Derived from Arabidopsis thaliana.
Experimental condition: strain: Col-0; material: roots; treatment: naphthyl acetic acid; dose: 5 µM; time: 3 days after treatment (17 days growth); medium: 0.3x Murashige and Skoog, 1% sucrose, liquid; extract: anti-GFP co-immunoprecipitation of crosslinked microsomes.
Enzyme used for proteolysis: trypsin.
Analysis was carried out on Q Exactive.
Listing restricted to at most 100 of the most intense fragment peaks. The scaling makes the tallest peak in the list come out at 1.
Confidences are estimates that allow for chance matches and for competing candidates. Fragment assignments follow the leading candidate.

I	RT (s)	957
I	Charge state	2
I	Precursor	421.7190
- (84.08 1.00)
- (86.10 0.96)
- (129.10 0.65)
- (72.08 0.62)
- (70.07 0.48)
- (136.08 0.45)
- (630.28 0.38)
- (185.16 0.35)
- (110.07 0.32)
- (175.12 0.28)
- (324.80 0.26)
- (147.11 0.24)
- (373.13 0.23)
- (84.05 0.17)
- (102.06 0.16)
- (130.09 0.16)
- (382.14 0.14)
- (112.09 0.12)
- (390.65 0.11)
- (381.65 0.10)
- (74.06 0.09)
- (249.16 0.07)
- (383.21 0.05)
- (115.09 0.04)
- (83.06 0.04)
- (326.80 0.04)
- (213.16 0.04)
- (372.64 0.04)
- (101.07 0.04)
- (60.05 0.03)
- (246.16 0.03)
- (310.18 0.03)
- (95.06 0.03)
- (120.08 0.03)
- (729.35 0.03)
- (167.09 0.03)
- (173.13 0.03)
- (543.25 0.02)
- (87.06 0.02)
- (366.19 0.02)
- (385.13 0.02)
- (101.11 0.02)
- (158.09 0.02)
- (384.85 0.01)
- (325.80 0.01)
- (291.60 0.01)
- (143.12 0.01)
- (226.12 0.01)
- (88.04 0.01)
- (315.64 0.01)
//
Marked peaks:
- 175.12: y1
- 246.16: y2
- 383.21: y3
- 543.25: y4
- 630.28: y5
- 315.64: y5^2
- 729.35: y6
- 213.16: b2
- 158.09: y1-NH3
- 366.19: y3-NH3
- 185.16: a2
- 385.13: internal-SC[Carbamidomethyl]H
- 60.05: Imm-S
- 72.08: Imm-V
- 86.10: Imm-L/I
- 110.07: Imm-H
- 112.09: Imm-R-NH3
Possible peptides:
#1 LVSC[Carbamidomethyl]HAR [0.99]
Modifications: carbamidomethylation on C4 | Chemical formula: C34H59N13O10S | Monoisotopic mass: 841.4229 Da | Error: +0.7 ppm | Observed mass: 841.423 Da